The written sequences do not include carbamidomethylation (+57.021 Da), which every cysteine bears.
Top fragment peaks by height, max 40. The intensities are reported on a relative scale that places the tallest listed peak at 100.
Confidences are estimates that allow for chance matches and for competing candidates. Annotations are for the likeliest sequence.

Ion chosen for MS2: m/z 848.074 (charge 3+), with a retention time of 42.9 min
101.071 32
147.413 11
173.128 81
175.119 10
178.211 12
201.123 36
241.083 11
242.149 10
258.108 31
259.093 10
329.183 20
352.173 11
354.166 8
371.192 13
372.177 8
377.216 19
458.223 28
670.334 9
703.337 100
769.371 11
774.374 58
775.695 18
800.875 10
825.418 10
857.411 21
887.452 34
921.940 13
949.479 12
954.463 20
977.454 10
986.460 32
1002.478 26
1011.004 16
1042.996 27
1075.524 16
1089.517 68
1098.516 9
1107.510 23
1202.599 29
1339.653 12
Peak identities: Q immonium (101.071) | a2 (173.128) | y1 (175.119) | b2 (201.123) | EE-H2O internal (241.083) | LQ internal (242.149) | QE internal (258.108) | EE internal (259.093) | b3 (329.183) | y6++ (352.173) | ELE-H2O internal (354.166) | LQE internal (371.192) | ELE internal (372.177) | y3 (377.216) | b4 (458.223) | y12++ (670.334) | y6 (703.337) | y7 (774.374) | y14++ (800.875) | y15-CH4SO++ (825.418) | y15++ (857.411) | y8 (887.452) | y16++ (921.940) | y17-CH4SO++ (954.463) | y17-H2O++ (977.454) | y17++ (986.460) | y9 (1002.478) | y18-CH4SO++ (1011.004) | y18++ (1042.996) | y19-CH4SO++ (1075.524) | y10 (1089.517) | y19-H2O++ (1098.516) | y19++ (1107.510) | y11 (1202.599) | y12 (1339.653)
Assignment: SLQELEELNM(ox)HLSDIAPNDTTR [firm]
Modified residues: oxidation on M10
Monoisotopic mass: 2541.2017 Da
Bond coverage: 16 of 21
Neutral mass: 2541.200 Da

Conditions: Conditions of this sample: run type: standard; material: synthetic tryptic peptide pool. Mass spectrometer: Orbitrap Fusion ETD. Fragmentation method: HCD. These are synthetic peptides, not a digest.